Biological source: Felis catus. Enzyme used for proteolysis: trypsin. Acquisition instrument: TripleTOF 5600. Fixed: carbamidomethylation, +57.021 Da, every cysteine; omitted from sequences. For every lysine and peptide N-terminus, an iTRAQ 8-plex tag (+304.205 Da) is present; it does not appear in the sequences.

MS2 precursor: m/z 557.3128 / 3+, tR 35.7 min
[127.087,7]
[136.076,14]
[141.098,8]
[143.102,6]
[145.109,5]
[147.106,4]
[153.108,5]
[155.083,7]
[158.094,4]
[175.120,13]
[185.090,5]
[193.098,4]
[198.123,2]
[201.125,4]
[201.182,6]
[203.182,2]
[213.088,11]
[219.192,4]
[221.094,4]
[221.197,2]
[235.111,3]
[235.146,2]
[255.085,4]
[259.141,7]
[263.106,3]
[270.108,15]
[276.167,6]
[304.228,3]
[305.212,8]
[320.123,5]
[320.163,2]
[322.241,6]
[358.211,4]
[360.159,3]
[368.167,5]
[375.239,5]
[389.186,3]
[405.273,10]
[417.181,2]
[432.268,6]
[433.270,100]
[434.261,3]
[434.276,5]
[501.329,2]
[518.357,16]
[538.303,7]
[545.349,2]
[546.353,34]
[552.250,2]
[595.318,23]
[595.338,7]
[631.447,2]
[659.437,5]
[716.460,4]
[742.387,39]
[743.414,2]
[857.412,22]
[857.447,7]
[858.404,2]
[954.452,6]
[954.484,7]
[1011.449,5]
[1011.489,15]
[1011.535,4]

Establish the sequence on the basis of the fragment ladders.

The precursor at m/z 557.3128 with charge 3+ has a neutral mass of 1668.917 Da.

y series (read from the C-terminus; start 19.018, water plus a proton):
y1 175.120: +156.102 = R
y2 276.167: +101.047 = T
y3 375.239: +99.072 = V
y4 538.303: +163.064 = Y
y5 595.318: +57.015 = G
y6 742.387: +147.069 = F
y7 857.412: +115.025 = D
y9 1011.489: +154.077 = possibly G + P (order not shown)
Last y ion to MH+: 658.43 = a gap, left open

b series, N-terminal residue first, counted from a proton (1.007):
b1 433.270: +432.263 = Q with the terminal +304.21
b2 546.353: +113.083 = L/I
b3 659.437: +113.084 = L/I
b4 716.460: +57.023 = G

Joining the ladders at b 716.460 and y 857.412: 97.06 = P

This spectrum was matched to QLLGPDFGYVTR, which has a computed mass of 1668.914 Da. These steps cannot tell L from I.

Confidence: 99%
Annotation:
m/z 127.087: int. GP-CO
m/z 136.076: imm(Y)
m/z 155.083: int. GP
m/z 158.094: y1-NH3
m/z 175.120: y1
m/z 185.090: int. PD-CO
m/z 201.125: int. VT
m/z 213.088: int. PD
m/z 259.141: y2-NH3
m/z 270.108: int. GPD
m/z 276.167: y2
m/z 305.212: intact tag
m/z 320.123: int. DFG
m/z 320.163: int. GYV
m/z 358.211: y3-NH3
m/z 375.239: y3
m/z 405.273: a1
m/z 433.270: b1
m/z 434.276: b1 M+1
m/z 518.357: a2
m/z 538.303: y4
m/z 546.353: b2
m/z 595.318: y5
m/z 631.447: a3
m/z 659.437: b3
m/z 716.460: b4
m/z 742.387: y6
m/z 857.412: y7
m/z 1011.489: y9